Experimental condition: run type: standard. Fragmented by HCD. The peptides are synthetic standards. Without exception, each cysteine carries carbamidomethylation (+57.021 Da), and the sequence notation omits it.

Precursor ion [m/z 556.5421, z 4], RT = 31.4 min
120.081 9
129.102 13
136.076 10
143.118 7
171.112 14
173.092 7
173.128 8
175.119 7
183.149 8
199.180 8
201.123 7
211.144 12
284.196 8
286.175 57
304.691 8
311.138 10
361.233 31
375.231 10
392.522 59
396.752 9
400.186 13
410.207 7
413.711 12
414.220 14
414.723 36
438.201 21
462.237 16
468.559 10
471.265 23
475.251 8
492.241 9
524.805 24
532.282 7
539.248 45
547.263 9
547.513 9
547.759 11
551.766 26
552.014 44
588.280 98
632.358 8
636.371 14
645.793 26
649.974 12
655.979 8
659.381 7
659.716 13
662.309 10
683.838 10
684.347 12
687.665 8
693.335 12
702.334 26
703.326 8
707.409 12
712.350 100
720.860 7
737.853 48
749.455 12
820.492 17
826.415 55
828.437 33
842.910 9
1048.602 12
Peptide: PPKAELIAIDPHAAHGSEVDR
Assignment confidence: 0.90
Calculated monoisotopic mass: 2222.1444 Da | Precursor mass error: -2.3 ppm | Matched intensity: 34%
Identified fragments: 175.119 (y(1)), 662.309 (y(6)), 400.186 (y(7)++), 588.280 (y(11)++), 392.522 (y(11)+++), 645.793 (y(12)++), 702.334 (y(13)++), 468.559 (y(13)+++), 737.853 (y(14)++), 492.241 (y(14)+++), 532.282 (y(20)++++), 636.371 (b(6)), 749.455 (b(7)), 375.231 (b(7)++), 820.492 (b(8)), 1048.602 (b(10)), 524.805 (b(10)++), 693.335 (y(13)-H2O++)